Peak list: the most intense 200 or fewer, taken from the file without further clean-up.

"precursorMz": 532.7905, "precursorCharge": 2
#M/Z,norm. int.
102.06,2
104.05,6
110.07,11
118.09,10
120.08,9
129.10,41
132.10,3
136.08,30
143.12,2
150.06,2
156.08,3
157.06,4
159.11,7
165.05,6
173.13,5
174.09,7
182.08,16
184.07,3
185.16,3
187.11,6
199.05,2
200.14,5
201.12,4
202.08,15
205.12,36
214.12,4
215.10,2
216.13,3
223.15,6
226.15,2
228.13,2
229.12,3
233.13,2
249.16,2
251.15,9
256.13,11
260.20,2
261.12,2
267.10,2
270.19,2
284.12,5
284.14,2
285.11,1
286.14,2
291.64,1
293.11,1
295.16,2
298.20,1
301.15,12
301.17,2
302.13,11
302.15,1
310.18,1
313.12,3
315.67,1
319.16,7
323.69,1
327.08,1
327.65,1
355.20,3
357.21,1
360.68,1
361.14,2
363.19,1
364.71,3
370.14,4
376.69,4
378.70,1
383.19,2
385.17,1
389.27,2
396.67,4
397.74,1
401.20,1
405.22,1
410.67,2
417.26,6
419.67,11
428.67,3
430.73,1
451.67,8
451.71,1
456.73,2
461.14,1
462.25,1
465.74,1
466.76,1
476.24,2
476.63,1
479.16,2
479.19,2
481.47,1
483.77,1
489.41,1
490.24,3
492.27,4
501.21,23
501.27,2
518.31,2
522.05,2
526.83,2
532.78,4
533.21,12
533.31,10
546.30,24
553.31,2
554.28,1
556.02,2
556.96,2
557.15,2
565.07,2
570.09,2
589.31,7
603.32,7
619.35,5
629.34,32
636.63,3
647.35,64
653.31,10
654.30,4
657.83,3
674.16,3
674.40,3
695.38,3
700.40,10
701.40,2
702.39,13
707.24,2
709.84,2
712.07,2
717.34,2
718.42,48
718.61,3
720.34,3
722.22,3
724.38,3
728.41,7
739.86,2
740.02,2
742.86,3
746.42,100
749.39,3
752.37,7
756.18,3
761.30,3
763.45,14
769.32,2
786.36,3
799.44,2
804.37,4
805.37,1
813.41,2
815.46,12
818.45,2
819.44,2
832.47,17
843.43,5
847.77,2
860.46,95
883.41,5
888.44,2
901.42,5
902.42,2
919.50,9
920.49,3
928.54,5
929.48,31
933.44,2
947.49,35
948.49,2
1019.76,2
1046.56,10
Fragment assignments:
y1: 118.09
y2: 205.12
y3: 319.16
b2: 270.19
b3: 417.26
b4: 546.30
b5: 647.35
b6: 746.42
b7: 860.46
b7(2+): 430.73
b8: 947.49
y2-18: 187.11
y3-18: 301.15
y3-17: 302.13
y4-17: 401.20
b5-18: 629.34
b6-18: 728.41
b6-18(2+): 364.71
b7-17: 843.43
b8-18: 929.48
a3: 389.27
a5: 619.35
a6: 718.42
a7: 832.47
a8: 919.50
int TV-28: 173.13
int NS-28: 174.09
int NS-18: 184.07
int TV: 201.12
int NS: 202.08
int VN: 214.12
imm. E: 102.06
imm. F: 120.08
y3-18 iso1: 302.15
b8 iso1: 948.49
Hits:
#1 RIFETVNSV: 0.99
PTMs: none
Formula: C47H77N13O15
Calculated monoisotopic mass: 1063.5662 Da
Error: +0.2 ppm
Cleavages seen: 7 of 8
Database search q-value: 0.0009
From protein: Serine/threonine-protein kinase N2 (PKN2, Q16513)
Protein positions: 707-715
Precursor neutral mass: 1063.566 Da
Residues the ladder does not order: R1-I2

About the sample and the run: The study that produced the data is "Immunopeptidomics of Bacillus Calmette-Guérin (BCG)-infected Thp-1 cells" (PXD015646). Sample conditions: organism: Homo sapiens infected with Mycobacterium bovis BCG; strain: THP-1; material: macrophage-like cells (PMA-differentiated); treatment: infection with BCG-GFP; extract: HLA class I-bound peptides (W6/32 immunoprecipitation); fraction: pooled odd HPLC fractions. No digest: the peptides were measured without adding a protease. The experiment used Orbitrap Fusion Lumos as its mass spectrometer.